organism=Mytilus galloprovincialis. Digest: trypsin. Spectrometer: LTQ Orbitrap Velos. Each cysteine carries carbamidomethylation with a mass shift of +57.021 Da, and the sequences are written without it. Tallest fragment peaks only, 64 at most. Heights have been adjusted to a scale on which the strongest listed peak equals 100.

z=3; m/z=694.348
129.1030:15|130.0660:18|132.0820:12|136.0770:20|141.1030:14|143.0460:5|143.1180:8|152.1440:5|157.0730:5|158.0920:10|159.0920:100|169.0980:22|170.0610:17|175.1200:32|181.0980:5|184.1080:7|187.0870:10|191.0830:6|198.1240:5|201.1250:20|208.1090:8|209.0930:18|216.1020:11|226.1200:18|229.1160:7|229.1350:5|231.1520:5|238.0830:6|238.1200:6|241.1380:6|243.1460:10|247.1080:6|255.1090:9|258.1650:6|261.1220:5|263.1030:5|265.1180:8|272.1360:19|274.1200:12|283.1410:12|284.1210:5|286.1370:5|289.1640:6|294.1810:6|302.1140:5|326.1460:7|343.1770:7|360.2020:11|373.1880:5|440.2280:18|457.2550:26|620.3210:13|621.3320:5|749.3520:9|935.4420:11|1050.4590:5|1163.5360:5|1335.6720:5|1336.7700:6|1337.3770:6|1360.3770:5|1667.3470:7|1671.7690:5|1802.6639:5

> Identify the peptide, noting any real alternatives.
#1 KNKFDGLDLDWEYPANR, probability 0.99

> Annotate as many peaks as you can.
159.0920 -> immonium W, 175.1200 -> y1, 457.2550 -> y4, 169.0980 -> int(PA), 136.0770 -> immonium Y, 272.1360 -> y2-NH3, 440.2280 -> y4-NH3, 226.1200 -> b2-NH3, 141.1030 -> int(PA-CO), 620.3210 -> y5, 274.1200 -> int(DW-CO), 283.1410 -> int(PAN), 360.2020 -> y3, 935.4420 -> y7, 158.0920 -> y1-NH3, 243.1460 -> b2, 749.3520 -> y6, 343.1770 -> y3-NH3, 289.1640 -> y2, 263.1030 -> int(FD), 229.1350 -> y4++, 1050.4590 -> y8, 302.1140 -> int(DW), 1163.5360 -> y9

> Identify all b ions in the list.
b2.